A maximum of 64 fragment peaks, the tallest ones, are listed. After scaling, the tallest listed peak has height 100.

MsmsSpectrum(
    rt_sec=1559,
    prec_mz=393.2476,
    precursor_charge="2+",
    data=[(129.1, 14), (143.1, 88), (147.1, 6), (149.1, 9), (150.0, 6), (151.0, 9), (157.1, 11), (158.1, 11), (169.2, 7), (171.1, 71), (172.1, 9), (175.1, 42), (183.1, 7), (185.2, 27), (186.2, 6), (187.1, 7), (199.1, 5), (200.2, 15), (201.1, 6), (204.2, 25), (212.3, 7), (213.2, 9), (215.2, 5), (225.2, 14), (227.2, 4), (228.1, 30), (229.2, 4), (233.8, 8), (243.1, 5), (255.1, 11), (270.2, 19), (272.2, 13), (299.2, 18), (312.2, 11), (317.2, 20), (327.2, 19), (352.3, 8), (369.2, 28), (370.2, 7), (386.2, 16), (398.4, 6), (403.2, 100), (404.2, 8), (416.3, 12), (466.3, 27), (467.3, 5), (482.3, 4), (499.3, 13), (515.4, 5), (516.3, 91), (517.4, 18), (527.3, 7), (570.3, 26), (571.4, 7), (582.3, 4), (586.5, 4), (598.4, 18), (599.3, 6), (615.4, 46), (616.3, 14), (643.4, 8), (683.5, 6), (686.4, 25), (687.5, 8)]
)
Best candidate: AAGAVVIGK
Estimated confidence: probable
Modifications: none | Mass error: -0.1 ppm | Share of listed intensity explained: 21% | Protein's organism: Mycolicibacterium smegmatis | Observed mass: 784.481 Da | Stretches of unproven order: none
Marked peaks: b2 at 143.1, y2 at 204.2, y3 at 317.2, y3-H2O at 299.2, b3 at 200.2, y1-H2O at 129.1, y4 at 416.3, y7 at 643.4, b5-H2O at 352.3, y2-NH3 at 187.1, y1 at 147.1, y5 at 515.4, b7 at 582.3, y6 at 586.5

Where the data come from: The sample analysed here came from Mycolicibacterium smegmatis. Conditions of this sample: material: whole cells; medium: Middlebrook 7H9; time: mid-exponential phase (OD600 0.8); genotype: wild type. The proteins underwent trypsin digestion. Instrument of acquisition: Orbitrap Fusion. Fragment masses are of low resolution, good to about 0.5 m/z.